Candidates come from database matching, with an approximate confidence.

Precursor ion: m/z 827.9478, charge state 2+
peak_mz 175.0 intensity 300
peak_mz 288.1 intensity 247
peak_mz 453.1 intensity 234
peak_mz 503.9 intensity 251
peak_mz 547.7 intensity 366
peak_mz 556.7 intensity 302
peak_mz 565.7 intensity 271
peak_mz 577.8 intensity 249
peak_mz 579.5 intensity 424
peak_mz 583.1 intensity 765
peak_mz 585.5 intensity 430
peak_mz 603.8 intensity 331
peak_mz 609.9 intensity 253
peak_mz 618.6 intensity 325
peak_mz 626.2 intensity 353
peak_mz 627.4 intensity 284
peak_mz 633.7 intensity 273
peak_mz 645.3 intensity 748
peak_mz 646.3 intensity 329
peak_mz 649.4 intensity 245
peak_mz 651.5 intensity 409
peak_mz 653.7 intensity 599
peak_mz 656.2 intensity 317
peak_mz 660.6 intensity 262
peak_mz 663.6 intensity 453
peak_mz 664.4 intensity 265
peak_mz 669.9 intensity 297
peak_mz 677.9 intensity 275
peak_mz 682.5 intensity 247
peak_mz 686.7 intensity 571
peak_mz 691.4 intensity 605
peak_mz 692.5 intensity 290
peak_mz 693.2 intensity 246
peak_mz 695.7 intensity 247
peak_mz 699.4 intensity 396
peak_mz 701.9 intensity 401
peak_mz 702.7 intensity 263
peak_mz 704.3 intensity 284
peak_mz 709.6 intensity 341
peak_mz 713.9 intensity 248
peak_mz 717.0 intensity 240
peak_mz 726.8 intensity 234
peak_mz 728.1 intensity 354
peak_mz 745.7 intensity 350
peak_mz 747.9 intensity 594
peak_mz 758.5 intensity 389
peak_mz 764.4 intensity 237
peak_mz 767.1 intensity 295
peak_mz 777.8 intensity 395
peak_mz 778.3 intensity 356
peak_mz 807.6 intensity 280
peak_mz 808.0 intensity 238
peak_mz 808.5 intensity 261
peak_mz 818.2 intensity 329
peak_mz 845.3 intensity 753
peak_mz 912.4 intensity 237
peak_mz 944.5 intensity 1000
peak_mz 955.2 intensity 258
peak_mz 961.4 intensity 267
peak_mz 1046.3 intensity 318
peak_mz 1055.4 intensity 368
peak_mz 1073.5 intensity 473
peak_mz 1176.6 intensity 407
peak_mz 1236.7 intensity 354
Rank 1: ALSM[+15.9949]YEVSIPLFIR
Probability: 0.99
Chemical formula: C77H123N17O21S | Calculated monoisotopic mass: 1653.8800 Da | Matched intensity: 23% | Backbone bonds with an ion: 8 of 13 | Measured neutral mass: 1653.881 Da | Order taken from the database: A1-M4, P10-F12
Interpreted peaks:
peak_mz 175.0 intensity 300 ann y1+
peak_mz 288.1 intensity 247 ann y2+
peak_mz 453.1 intensity 234 ann ?
peak_mz 503.9 intensity 251 ann ?
peak_mz 547.7 intensity 366 ann ?
peak_mz 556.7 intensity 302 ann ?
peak_mz 565.7 intensity 271 ann ?
peak_mz 577.8 intensity 249 ann ?
peak_mz 579.5 intensity 424 ann ?
peak_mz 583.1 intensity 765 ann ?
peak_mz 585.5 intensity 430 ann ?
peak_mz 603.8 intensity 331 ann ?
peak_mz 609.9 intensity 253 ann y10-H2O++
peak_mz 618.6 intensity 325 ann ?
peak_mz 626.2 intensity 353 ann ?
peak_mz 627.4 intensity 284 ann ?
peak_mz 633.7 intensity 273 ann ?
peak_mz 645.3 intensity 748 ann y5+
peak_mz 646.3 intensity 329 ann y5+ isotope
peak_mz 649.4 intensity 245 ann ?
peak_mz 651.5 intensity 409 ann ?
peak_mz 653.7 intensity 599 ann ?
peak_mz 656.2 intensity 317 ann ?
peak_mz 660.6 intensity 262 ann ?
peak_mz 663.6 intensity 453 ann ?
peak_mz 664.4 intensity 265 ann ?
peak_mz 669.9 intensity 297 ann ?
peak_mz 677.9 intensity 275 ann ?
peak_mz 682.5 intensity 247 ann ?
peak_mz 686.7 intensity 571 ann ?
peak_mz 691.4 intensity 605 ann ?
peak_mz 692.5 intensity 290 ann ?
peak_mz 693.2 intensity 246 ann b6-H2O+
peak_mz 695.7 intensity 247 ann ?
peak_mz 699.4 intensity 396 ann ?
peak_mz 701.9 intensity 401 ann ?
peak_mz 702.7 intensity 263 ann ?
peak_mz 704.3 intensity 284 ann ?
peak_mz 709.6 intensity 341 ann ?
peak_mz 713.9 intensity 248 ann ?
peak_mz 717.0 intensity 240 ann ?
peak_mz 726.8 intensity 234 ann y12-H2O++
peak_mz 728.1 intensity 354 ann ?
peak_mz 745.7 intensity 350 ann ?
peak_mz 747.9 intensity 594 ann ?
peak_mz 758.5 intensity 389 ann y6+
peak_mz 764.4 intensity 237 ann ?
peak_mz 767.1 intensity 295 ann ?
peak_mz 777.8 intensity 395 ann ?
peak_mz 778.3 intensity 356 ann ?
peak_mz 807.6 intensity 280 ann ?
peak_mz 808.0 intensity 238 ann ?
peak_mz 808.5 intensity 261 ann ?
peak_mz 818.2 intensity 329 ann ?
peak_mz 845.3 intensity 753 ann y7+
peak_mz 912.4 intensity 237 ann ?
peak_mz 944.5 intensity 1000 ann y8+
peak_mz 955.2 intensity 258 ann ?
peak_mz 961.4 intensity 267 ann ?
peak_mz 1046.3 intensity 318 ann ?
peak_mz 1055.4 intensity 368 ann ?
peak_mz 1073.5 intensity 473 ann y9+
peak_mz 1176.6 intensity 407 ann ?
peak_mz 1236.7 intensity 354 ann y10+

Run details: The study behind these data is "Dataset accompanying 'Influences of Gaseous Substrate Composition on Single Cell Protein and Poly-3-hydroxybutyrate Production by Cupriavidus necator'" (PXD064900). organism=Cupriavidus necator H16. Recorded for this sample: strain: H16 (ATCC 17699); material: cell pellet; medium: defined minimal medium DSM 55 modified. Proteins were cut into peptides with trypsin. Which instrument? Orbitrap Fusion Lumos. Fragment masses are of low resolution, good to about 0.5 m/z.